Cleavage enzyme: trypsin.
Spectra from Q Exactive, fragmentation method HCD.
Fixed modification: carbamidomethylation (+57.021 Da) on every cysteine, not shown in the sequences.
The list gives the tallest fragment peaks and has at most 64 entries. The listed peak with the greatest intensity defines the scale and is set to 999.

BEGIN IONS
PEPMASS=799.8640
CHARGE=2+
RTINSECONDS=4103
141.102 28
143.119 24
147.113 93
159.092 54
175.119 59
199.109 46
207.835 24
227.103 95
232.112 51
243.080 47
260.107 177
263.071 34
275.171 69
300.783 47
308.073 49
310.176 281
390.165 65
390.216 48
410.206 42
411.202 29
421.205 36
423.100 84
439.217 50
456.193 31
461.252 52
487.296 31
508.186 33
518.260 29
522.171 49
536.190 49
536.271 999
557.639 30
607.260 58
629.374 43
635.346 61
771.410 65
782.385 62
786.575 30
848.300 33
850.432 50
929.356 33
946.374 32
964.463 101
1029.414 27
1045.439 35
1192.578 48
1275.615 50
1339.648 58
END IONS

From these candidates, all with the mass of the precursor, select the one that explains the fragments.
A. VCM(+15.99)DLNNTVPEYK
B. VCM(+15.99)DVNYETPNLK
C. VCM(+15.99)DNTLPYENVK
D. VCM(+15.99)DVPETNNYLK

The peptide is VCM(+15.99)DLNNTVPEYK (A). Matched b and y ions stand at 10 for A, 4 for B, 4 for C and 4 for D.

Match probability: 99%
Ions assigned: 147.113 y1; 310.176 y2; 439.217 y3; 536.271 y4; 635.346 y5; 850.432 y7; 964.463 y8; 1192.578 y10; 260.107 b2; 522.171 b4; 421.205 y3-H2O; 518.260 y4-H2O; 1275.615 y11-CH4SO; 946.374 b8-H2O; 1045.439 b9-H2O; 232.112 a2; 199.109 int(PE-CO); 227.103 int(PE); 263.071 int(M(+15.99)D); 308.073 int(CM(+15.99)); 390.165 int(PEY); 423.100 int(CM(+15.99)D)